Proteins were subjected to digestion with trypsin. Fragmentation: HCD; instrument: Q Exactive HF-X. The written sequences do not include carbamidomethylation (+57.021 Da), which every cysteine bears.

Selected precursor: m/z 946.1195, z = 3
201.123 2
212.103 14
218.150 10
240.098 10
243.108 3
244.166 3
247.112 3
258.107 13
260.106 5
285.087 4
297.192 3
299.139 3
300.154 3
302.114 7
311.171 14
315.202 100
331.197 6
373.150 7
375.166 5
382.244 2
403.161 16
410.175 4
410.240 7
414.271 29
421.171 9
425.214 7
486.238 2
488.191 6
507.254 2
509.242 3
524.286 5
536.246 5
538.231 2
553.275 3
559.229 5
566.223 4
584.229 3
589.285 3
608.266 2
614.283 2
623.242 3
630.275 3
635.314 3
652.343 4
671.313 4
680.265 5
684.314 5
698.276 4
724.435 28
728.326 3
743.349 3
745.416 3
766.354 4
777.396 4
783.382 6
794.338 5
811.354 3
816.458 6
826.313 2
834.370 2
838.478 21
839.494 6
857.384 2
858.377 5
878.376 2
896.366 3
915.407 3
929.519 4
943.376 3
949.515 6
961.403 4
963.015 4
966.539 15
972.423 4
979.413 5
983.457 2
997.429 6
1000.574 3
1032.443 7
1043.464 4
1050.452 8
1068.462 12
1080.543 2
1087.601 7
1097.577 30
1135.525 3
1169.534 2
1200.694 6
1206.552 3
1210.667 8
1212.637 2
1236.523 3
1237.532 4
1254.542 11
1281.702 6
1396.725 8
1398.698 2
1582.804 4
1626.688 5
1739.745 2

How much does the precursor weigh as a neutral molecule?
2835.337 Da; that is (m/z − 1.00728) times 3.

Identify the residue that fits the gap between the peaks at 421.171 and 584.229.
Taking the difference yields 163.058, in agreement with tyrosine (Y), residue mass 163.063.

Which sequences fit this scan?
EQYYGGPTTAWWDAIMQNPNVVPAK, probability 99%

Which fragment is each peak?
218.150 is y2 +AK, 315.202 is y3 +P, 414.271 is y4 +V, 724.435 is y7 +PNV, 838.478 is y8 +N, 966.539 is y9 +Q, 1097.577 is y10 +M, 1210.667 is y11 +I, 1281.702 is y12 +A, 1396.725 is y13 +D, 1582.804 is y14 +W, 258.107 is b2 +EQ, 421.171 is b3 +Y, 584.229 is b4 +Y, 698.276 is b6 +GG, 997.429 is b9 +PTT, 1068.462 is b10 +A, 1254.542 is b11 +W, 1626.688 is b14 +WDA, 201.123 is y2-NH3, 297.192 is y3-H2O, 949.515 is y9-NH3, 1080.543 is y10-NH3, 240.098 is b2-H2O, 403.161 is b3-H2O, 566.223 is b4-H2O, 623.242 is b5-H2O, 680.265 is b6-H2O, 878.376 is b8-H2O, 979.413 is b9-H2O, 1050.452 is b10-H2O, 1236.523 is b11-H2O, 212.103 is internal NP, 243.108 is internal QN, 260.106 is internal MQ, 300.154 is internal PTT, 302.114 is internal WD, 311.171 is internal PNV, 373.150 is internal WDA, 375.166 is internal YGGP, 410.240 is internal PNVV, 425.214 is internal NPNV, 486.238 is internal WDAI, 488.191 is internal WWD, 559.229 is internal AWWD, 743.349 is internal PTTAWW, 1237.532 is b11-H2O+i